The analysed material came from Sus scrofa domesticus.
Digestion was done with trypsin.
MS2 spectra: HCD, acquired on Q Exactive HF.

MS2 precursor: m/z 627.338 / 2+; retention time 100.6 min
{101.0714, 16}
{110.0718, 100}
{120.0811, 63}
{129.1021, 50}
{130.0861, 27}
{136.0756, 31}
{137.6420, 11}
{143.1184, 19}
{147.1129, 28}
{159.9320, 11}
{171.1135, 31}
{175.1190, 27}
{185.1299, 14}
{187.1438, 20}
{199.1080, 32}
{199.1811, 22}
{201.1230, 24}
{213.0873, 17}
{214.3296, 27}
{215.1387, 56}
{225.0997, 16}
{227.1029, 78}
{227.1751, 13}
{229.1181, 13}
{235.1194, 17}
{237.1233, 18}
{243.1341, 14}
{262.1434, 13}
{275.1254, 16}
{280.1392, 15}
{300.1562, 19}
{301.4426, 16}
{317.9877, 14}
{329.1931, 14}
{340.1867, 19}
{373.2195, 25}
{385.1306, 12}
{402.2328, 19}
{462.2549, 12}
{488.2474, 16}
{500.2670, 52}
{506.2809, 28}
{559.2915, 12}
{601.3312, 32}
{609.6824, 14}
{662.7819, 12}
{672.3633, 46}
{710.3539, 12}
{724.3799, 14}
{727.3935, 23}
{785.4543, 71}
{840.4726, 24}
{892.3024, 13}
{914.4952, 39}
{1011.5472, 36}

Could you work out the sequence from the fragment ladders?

In neutral form, the 2+ precursor at m/z 627.338 has a mass of 1252.661 Da.

y ladder, starting at 19.018 for water plus a proton, read from the C-terminus:
y1 175.1190: +156.1012 = R
y3 373.2195: +198.1005 = a gap that may be P + T (this step gives no order)
y4 488.2474: +115.0279 = D
y5 601.3312: +113.0838 = L/I
y6 672.3633: +71.0321 = A
y7 785.4543: +113.0910 = L/I
y8 914.4952: +129.0409 = E
y9 1011.5472: +97.0520 = P
The last y ion falls 242.12 short of MH+, which corresponds to a gap that may be E + L/I, or K + N (this step gives no order)

b series, reading in from the N-terminus, initial value a proton (1.007):
b2 243.1341: +242.1268 = a gap that may be E + L/I, or K + N (this step gives no order)
b3 340.1867: +97.0526 = P

Putting the steps together: <gap 242.1268>PELALD<gap 198.1005>R. This is not a full sequence. L is written for L/I.

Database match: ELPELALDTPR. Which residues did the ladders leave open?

242.1268 Da is EL, whose residues add up to 242.127.
198.1005 Da is TP, whose residues add up to 198.100.
Calculated mass 1252.666 Da; observed 1252.661 Da.

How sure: high, 99%
Labelled peaks: y1 175.1190 | a2 215.1387 | b2 243.1341 | internal-ALD 300.1562 | b3 340.1867 | y3 373.2195 | y4 488.2474 | y9(2+) 506.2809 | y5 601.3312 | y6 672.3633 | y7 785.4543 | y8 914.4952 | y9 1011.5472